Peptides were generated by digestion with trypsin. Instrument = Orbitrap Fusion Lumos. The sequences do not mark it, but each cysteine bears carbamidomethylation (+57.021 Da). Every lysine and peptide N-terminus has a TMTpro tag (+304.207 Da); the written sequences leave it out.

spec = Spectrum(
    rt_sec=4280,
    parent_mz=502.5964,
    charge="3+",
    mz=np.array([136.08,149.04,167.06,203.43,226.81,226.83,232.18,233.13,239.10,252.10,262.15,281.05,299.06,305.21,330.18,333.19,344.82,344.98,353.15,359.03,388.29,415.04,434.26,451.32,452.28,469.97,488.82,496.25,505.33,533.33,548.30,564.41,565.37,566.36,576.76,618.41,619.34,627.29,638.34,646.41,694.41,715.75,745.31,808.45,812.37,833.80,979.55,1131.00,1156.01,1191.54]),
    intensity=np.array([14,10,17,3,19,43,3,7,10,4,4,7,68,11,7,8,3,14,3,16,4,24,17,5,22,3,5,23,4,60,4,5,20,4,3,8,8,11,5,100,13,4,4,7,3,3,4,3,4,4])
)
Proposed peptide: FLENAMYASR
Estimated probability: 99%
Mods: only the fixed ones
Chemical formula: C61[13C]7H105N15[15N]2O19S
Calculated mass: 1504.7669 Da
Mass error: +0.3 ppm
Bonds covered: 8 of 9
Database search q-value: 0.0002
Precursor neutral mass: 1504.767 Da
Assigned peaks: 136.08 Y immonium, 262.15 y2, 305.21 tag ion, 333.19 y3, 452.28 b1, 496.25 y4, 565.37 b2, 627.29 y5, 694.41 b3, 808.45 b4, 812.37 y7